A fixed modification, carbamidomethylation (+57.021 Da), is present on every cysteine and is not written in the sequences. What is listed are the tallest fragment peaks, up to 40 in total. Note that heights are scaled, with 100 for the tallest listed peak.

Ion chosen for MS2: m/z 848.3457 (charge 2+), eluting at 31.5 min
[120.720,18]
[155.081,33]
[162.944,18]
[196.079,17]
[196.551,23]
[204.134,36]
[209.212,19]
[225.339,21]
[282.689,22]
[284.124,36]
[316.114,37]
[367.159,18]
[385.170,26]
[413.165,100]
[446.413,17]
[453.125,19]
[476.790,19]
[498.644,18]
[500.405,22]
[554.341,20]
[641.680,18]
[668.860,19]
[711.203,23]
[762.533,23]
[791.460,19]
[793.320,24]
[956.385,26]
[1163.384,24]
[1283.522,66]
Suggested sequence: PGEEPTEYTDDEEGK
Chance of being right: 90%
Other candidates: nothing close
Formula: C70H102N16O33
Precursor error: -1.6 ppm
Cleavages seen: 6 of 14
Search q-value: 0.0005
Organism: Sparus aurata
Order not fixed by the main ion series: P1-G2, P5-E7, T9-E13, G14-K15
Peak assignments: 155.081: b2 | 204.134: y2 | 284.124: b3 | 316.114: GEE internal | 385.170: a4 | 413.165: b4 | 793.320: y7 | 956.385: y8 | 1283.522: y11

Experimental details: The specimen is from Sparus aurata. Protease: trypsin. Analysis was carried out on Q Exactive.